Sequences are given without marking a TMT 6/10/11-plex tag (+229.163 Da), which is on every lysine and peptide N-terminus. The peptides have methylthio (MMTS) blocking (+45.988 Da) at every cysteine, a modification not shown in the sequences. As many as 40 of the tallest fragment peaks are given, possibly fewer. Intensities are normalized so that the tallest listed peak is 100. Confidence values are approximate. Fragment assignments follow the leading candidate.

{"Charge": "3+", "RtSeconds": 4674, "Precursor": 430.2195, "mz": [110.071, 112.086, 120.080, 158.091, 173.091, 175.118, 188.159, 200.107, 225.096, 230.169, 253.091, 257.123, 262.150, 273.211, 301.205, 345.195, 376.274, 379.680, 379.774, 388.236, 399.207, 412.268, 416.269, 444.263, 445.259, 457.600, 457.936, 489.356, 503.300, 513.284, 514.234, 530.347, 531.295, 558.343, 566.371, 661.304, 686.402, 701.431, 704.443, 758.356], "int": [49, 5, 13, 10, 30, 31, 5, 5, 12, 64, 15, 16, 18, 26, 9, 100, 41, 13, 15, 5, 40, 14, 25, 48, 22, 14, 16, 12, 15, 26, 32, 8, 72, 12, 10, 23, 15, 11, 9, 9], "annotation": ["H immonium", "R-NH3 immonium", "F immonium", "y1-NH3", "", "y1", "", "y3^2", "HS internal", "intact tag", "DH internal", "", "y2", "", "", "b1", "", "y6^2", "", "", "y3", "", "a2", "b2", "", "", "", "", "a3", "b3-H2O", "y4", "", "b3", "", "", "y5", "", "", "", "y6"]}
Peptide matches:
#1 DVSPFDHSR [confident, 99%]
Chemical formula: C53[13C]4H86N15[15N]O18; Calculated mass: 1287.6411 Da; Share of listed intensity explained: 68%; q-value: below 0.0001; Measured neutral mass: 1287.637 Da; Residues the ladder does not order: none

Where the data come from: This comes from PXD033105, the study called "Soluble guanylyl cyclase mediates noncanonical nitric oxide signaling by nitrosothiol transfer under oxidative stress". The study's record names Mus musculus and Rattus norvegicus. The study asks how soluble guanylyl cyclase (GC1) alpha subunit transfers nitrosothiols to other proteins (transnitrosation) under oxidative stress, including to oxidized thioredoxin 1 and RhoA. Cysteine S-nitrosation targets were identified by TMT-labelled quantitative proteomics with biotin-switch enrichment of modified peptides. Digestion: trypsin. Instrument used: Q Exactive HF.